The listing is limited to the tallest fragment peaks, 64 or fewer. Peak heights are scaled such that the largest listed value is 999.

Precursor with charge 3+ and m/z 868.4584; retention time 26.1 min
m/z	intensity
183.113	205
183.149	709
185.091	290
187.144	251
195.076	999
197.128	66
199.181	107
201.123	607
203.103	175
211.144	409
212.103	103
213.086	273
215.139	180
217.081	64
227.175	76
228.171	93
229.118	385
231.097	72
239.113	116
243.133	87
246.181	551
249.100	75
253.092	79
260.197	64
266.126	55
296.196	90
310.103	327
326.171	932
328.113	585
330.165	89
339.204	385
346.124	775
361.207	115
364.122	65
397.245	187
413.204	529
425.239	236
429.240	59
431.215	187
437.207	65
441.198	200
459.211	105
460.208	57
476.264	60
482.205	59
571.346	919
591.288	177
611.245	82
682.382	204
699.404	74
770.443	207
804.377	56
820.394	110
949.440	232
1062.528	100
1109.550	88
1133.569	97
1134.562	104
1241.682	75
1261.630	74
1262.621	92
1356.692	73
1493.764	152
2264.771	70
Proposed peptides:
  ETDIVTLPIQHDSAAELAQPLDVK, fairly confident, 90%
Modified residues: none
Chemical formula: C114H187N29O40
Precursor error: +1.7 ppm
Intensity explained: 47%
Backbone bonds with an ion: 11 of 23
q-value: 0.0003
Order not fixed by the main ion series: E1-T2, V5-Q10, S13-L17, P20-L21, V23-K24
Labelled peaks: {"326.17": "int. PLD", "571.35": "y5", "346.12": "b3", "328.11": "b3-18", "246.18": "y2", "339.20": "int. PIQ", "213.09": "b2-18", "425.24": "int. PLDV", "770.44": "y7", "682.38": "y6-17", "441.20": "b4-18", "431.22": "a4", "591.29": "int. PIQHD", "203.10": "a2", "1493.76": "y14", "361.21": "y3", "459.21": "b4", "228.17": "y2-18", "330.17": "int. TDI", "1241.68": "y12", "699.40": "y6", "1356.69": "y13", "231.10": "b2", "476.26": "int. PIQH"}

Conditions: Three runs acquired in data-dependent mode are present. The enzyme used for digestion was trypsin. Spectra were acquired by HCD fragmentation.